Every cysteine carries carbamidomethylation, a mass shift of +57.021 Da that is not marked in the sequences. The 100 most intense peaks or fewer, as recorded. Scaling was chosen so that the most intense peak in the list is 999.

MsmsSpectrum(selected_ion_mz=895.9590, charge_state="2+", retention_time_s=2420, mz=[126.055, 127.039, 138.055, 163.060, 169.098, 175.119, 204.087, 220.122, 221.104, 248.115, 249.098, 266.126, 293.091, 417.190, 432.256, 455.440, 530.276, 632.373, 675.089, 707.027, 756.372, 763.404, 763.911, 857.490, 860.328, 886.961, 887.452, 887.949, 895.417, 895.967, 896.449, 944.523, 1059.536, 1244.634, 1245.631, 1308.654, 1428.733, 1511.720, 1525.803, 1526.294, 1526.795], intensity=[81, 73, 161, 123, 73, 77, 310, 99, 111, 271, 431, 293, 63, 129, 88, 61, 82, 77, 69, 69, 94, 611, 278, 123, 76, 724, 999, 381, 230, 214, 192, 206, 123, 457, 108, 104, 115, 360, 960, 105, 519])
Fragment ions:
169.098 → int PA
175.119 → y1
248.115 → b2-H2O
249.098 → b2-NH3
266.126 → b2
417.190 → b4-NH3
432.256 → y4
530.276 → y10 2+
632.373 → y6
763.404 → y15 2+
763.911 → y15 2+ isotope
857.490 → y8
886.961 → parent-H2O 2+
887.452 → parent-NH3 2+
887.949 → parent-NH3 2+ isotope
895.967 → parent 2+
944.523 → y9
1059.536 → y10
1244.634 → y12
1245.631 → y12 isotope
1428.733 → y14
1525.803 → y15
1526.795 → y15 isotope
Ranking:
1. QHPALGQDSPQSLGSLR (0.99)
Chemical formula: C75H123N25O26
Precursor mass error: -2.0 ppm
Bond coverage: 9 of 16
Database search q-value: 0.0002
Protein match: DNA, SC111 (AO090701000867, Q2U7E8)
Protein's organism: Aspergillus oryzae

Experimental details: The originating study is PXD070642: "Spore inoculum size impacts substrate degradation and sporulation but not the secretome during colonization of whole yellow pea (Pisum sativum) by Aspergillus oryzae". The study covers Lathyrus oleraceus and Aspergillus oryzae RIB40. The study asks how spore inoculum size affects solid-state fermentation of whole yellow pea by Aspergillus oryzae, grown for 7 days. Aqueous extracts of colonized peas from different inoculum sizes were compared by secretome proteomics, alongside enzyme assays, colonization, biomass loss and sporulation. The sample: material: aqueous extract of colonized pea; time: 7 days; medium: whole yellow pea (solid-state fermentation). Digested with trypsin. The data come from Orbitrap Exploris 480.